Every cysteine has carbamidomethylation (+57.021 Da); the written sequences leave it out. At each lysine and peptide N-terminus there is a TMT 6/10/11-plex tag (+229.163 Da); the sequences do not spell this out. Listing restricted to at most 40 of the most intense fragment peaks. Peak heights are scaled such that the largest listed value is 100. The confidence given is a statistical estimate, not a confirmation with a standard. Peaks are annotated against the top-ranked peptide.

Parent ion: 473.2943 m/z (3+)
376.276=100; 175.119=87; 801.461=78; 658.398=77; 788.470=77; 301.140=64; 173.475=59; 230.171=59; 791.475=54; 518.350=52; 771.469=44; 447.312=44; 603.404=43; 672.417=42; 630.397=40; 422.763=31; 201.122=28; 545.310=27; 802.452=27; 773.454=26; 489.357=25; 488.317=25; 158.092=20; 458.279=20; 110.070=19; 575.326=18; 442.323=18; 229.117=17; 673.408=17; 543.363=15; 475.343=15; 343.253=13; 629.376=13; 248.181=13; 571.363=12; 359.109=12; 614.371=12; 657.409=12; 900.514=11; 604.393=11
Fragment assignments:
  230.171 whole tag
  343.253 b1
  376.276 y1
  442.323 b2
  447.312 y2
  518.350 y3
  543.363 b3
  672.417 b4
  801.461 b5
  900.514 b6
Rank 1: LVTEEVAAK [high, 99%]
Molecular formula: C58[13C]8H114N12[15N]2O19; Theoretical neutral mass: 1416.8594 Da; Precursor error: +1.2 ppm; Matched intensity: 31%; Bonds covered: 8 of 8; Precursor neutral mass: 1416.861 Da

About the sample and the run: Origin (species): Chlamydomonas reinhardtii. Digest: trypsin. The measurements used Orbitrap Fusion as the mass spectrometer and HCD for fragmentation.